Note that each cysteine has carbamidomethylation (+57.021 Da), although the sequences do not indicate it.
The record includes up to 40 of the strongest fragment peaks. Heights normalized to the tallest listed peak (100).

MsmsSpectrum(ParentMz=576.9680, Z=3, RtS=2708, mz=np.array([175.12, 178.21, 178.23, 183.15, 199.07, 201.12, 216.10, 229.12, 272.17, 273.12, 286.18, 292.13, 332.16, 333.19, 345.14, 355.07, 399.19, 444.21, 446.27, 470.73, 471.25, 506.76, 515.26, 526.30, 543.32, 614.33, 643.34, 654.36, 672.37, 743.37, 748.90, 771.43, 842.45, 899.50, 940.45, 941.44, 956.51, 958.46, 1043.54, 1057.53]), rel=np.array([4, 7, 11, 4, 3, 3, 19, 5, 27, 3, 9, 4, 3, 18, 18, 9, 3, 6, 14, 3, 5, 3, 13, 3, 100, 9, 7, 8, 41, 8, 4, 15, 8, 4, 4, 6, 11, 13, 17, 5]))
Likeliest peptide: TNEVK[+114.0429]SGGAVEPLGTR
Conf.: 99%
Alternatives: none
Formula: C71H121N23O27; Error: +1.1 ppm; Share of listed intensity explained: 78%; Bonds covered: 12 of 15; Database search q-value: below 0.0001; Protein match: Zinc finger protein ZPR1 (ZPR1, O75312); Location: 295-310; Taxon: Homo sapiens; Neutral mass: 1727.882 Da; Residues the ladder does not order: T1-N2, G8-A9, G14-T15
What each peak is: y1 = 175.12; b2-NH3 = 199.07; internal-EV-CO = 201.12; b2 = 216.10; internal-EV = 229.12; y5++ = 272.17; internal-SGGA = 273.12; y3 = 333.19; b3 = 345.14; b4 = 444.21; y4 = 446.27; b9-H2O++ = 470.73; y5-NH3 = 526.30; y5 = 543.32; y12++ = 643.34; y6-H2O = 654.36; y6 = 672.37; y7 = 771.43; y9 = 899.50; b9-H2O = 940.45; b9-NH3 = 941.44; y10 = 956.51; b9 = 958.46; y11 = 1043.54; b10 = 1057.53

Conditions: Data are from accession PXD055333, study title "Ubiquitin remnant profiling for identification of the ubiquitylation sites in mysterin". Organism: Homo sapiens. Sample conditions: strain: HEK293T; material: cells; genotype: mysterin wild type overexpression; extract: K-ε-GG ubiquitin remnant peptide enrichment. The sample was digested using trypsin. Run on Orbitrap Fusion Lumos, fragmented with HCD.